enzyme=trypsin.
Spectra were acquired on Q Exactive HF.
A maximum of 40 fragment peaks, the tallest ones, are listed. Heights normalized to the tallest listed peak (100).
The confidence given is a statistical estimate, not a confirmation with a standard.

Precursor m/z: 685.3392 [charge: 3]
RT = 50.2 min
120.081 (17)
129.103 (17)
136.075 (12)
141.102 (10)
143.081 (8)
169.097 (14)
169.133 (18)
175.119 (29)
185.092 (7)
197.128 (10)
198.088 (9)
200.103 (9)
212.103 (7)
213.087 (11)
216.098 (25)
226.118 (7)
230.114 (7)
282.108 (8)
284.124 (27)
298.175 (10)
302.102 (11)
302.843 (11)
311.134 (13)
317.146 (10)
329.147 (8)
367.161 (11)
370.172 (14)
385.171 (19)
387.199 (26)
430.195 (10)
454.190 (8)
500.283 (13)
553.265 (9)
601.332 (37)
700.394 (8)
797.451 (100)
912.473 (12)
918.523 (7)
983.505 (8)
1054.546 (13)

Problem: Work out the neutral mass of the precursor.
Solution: With 1.00728 as the proton mass, (m/z − 1.00728) × 3 = 2052.996 Da.

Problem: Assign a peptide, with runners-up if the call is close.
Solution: [Acetyl]-ASQTPADTSVAADPVTLPDR
Estimated confidence: near certain

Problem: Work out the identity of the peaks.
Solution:
175.119,y1 +R
387.199,y3 +PD
500.283,y4 +L
601.332,y5 +T
700.394,y6 +V
797.451,y7 +P
912.473,y8 +D
983.505,y9 +A
1054.546,y10 +A
329.147,b3 +[Acetyl]-ASQ
430.195,b4 +T
370.172,y3-NH3
311.134,b3-H2O
141.102,PA-CO internal
143.081,AA internal
169.097,PA internal
169.133,PV-CO internal
185.092,DP-CO internal
197.128,PV internal
198.088,SQ-H2O internal
212.103,QT-H2O internal
213.087,DP internal
216.098,SQ internal
230.114,QT internal
284.124,PAD internal
298.175,PVT internal
317.146,SQT internal
385.171,TPAD internal

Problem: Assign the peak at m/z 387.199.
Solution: m/z 387.199: y3, the last 3 residues (PDR), charge 1+.

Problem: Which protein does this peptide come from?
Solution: proline--tRNA ligase (AFUA_2G16010, Q4WZR7, Aspergillus fumigatus), residues 2 to 21 (not unique: other genes encoding it, 1).